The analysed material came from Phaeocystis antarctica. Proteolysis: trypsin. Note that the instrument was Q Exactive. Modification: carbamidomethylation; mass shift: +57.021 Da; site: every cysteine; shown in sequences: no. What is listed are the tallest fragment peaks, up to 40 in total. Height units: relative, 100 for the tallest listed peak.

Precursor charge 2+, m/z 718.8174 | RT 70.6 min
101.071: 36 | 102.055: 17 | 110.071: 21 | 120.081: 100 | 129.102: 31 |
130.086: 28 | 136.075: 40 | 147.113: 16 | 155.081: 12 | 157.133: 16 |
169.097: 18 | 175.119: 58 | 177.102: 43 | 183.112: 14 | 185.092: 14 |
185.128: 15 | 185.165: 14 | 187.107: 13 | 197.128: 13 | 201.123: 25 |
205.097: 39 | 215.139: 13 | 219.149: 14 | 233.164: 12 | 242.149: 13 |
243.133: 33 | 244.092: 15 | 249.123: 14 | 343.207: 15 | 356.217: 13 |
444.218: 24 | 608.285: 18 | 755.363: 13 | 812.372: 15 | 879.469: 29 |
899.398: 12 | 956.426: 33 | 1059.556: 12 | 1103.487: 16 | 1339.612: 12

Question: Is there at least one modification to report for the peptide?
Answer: Nope.

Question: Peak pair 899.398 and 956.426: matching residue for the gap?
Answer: Observed 57.028, residue mass 57.021, matched to glycine (G).

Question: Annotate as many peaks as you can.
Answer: 102.055 immonium E; 120.081 immonium F; 175.119 y1; 177.102 a2; 205.097 b2; 608.285 y6; 755.363 y7; 812.372 y8; 899.398 y9; 956.426 y10; 1103.487 y11

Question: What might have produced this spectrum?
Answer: GFEFGSGFGGTSMR - firm

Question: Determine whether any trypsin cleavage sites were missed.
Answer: There are none.

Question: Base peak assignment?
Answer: The identity of the m/z 120.081 peak is immonium F: the immonium ion of phenylalanine.

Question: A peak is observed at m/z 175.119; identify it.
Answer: m/z 175.119 = y1; the last residue (R), charge 1+.

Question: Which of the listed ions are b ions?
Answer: b2.